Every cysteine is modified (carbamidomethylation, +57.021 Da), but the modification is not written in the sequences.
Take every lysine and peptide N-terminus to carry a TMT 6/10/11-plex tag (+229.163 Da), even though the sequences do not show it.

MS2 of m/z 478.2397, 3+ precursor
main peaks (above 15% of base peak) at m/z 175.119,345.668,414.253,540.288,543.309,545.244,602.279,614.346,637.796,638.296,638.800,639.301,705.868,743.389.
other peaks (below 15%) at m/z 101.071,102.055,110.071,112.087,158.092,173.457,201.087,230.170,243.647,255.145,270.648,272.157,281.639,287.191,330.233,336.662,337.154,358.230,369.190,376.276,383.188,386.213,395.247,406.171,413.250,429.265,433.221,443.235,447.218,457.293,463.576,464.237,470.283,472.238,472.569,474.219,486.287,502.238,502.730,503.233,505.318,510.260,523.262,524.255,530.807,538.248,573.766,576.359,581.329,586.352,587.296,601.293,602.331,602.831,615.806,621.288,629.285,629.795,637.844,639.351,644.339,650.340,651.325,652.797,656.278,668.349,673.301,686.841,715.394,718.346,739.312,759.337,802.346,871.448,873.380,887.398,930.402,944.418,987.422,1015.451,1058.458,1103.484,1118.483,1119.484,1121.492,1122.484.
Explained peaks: 175.119 (y1), 386.213 (y4), 443.235 (y5), 540.288 (y6), 270.648 (y6^2), 668.349 (y7), 474.219 (y10^2), 502.730 (y11^2), 538.248 (y12^2), 573.766 (y13^2), 287.191 (b1), 358.230 (b2), 429.265 (b3), 486.287 (b4), 543.309 (b5), 614.346 (b6), 158.092 (y1-NH3), 369.190 (y4-NH3), 523.262 (y6-NH3), 651.325 (y7-NH3), 802.346 (y8-NH3), 873.380 (y9-NH3), 930.402 (y10-NH3), 987.422 (y11-NH3), 1058.458 (y12-NH3), 330.233 (a2), 586.352 (a6), 472.238 (precursor-H2O^3), 472.569 (precursor-NH3^3), 101.071 (immonium Q), 112.087 (immonium R-NH3), 230.170 (whole tag)
Candidate: GAAGGAEQPGPGGR and a sodium ion in place of a proton (+21.982 Da), position not fixed by the fragments (confidence 90%)
Species: Homo sapiens
Precursor neutral mass: 1431.697 Da

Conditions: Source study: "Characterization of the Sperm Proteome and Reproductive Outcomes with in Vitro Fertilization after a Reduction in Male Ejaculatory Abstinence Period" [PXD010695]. The sample under study is from Homo sapiens. Sample details: material: sperm from semen; clinical group: normal. The enzyme used for digestion was trypsin. How were the spectra acquired? On Orbitrap Fusion, using HCD.